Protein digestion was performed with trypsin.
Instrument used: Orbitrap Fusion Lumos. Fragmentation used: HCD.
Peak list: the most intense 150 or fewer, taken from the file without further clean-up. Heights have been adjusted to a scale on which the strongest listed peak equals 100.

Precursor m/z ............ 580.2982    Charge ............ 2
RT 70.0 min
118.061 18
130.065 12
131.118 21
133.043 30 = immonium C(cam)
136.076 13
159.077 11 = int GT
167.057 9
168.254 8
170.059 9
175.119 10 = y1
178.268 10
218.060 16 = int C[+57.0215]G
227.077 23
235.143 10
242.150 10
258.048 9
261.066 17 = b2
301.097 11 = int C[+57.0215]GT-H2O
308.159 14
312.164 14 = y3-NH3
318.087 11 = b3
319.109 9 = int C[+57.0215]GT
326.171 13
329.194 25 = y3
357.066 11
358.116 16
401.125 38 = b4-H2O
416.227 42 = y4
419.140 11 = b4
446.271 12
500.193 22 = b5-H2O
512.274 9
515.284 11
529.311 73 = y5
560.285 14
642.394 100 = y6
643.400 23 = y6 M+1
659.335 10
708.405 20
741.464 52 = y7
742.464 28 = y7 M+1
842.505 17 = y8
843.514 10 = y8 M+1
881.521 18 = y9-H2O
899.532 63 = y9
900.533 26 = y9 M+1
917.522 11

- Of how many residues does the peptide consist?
  11 residues.

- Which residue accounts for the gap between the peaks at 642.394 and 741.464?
  Gap 99.070: valine (V), residue mass 99.068.

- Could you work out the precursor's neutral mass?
  Mass (neutral) 1158.582 Da, computed as (m/z − 1.00728) × 2.

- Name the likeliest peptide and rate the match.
  [+43.0058]-GC[+57.0215]GTVLLSGPR
P(correct): 90%
Not ruled out: none